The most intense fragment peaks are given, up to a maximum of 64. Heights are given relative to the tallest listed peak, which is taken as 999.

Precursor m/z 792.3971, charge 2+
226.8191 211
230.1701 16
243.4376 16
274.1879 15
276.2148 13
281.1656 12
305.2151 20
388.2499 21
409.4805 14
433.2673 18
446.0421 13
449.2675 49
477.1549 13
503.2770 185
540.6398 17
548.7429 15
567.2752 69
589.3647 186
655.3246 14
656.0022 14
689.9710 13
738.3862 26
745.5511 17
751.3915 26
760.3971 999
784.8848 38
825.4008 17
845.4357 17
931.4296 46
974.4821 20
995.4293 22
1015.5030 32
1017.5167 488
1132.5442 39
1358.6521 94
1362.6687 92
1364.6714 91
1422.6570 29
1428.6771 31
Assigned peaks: 274.1879 is y(2) +VR, 589.3647 is y(5) +TLT, 1017.5167 is y(9), 1132.5442 is y(10) +D, 567.2752 is b(2) +(+304.21)-M(+15.99)D, 995.4293 is b(6), 503.2770 is b(2)-CH4SO, 931.4296 is b(6)-CH4SO, 760.3971 is precursor-CH4SO 2+, 305.2151 is cleaved tag
Putative peptide: (+304.21)-M(+15.99)DPESDTLTVR
Confidence: fairly high, 90%
Modifications: a TMTpro tag on the N-terminus and oxidation on M1 | Molecular formula: C59[13C]7H111N15[15N]2O25S | Calculated mass: 1582.7833 Da | Explained intensity: 67% | Bond coverage: 4 of 10 | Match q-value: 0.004 | Source protein: Cis/trans isomerase (cti, Q6MMH8) | Neutral mass: 1582.780 Da | Order taken from the database: P3-D6, T7-T9, V10-R11

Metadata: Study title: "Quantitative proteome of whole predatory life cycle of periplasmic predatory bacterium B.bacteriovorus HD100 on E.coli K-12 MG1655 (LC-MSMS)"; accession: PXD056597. Species sampled: Bdellovibrio bacteriovorus HD100. Sample conditions: strain: HD100 and K-12 MG1655; material: cell pellet; genotype: wild type; medium: Ca/HEPES buffer. Protease for the digest: trypsin. The spectra were recorded on Orbitrap Fusion Lumos.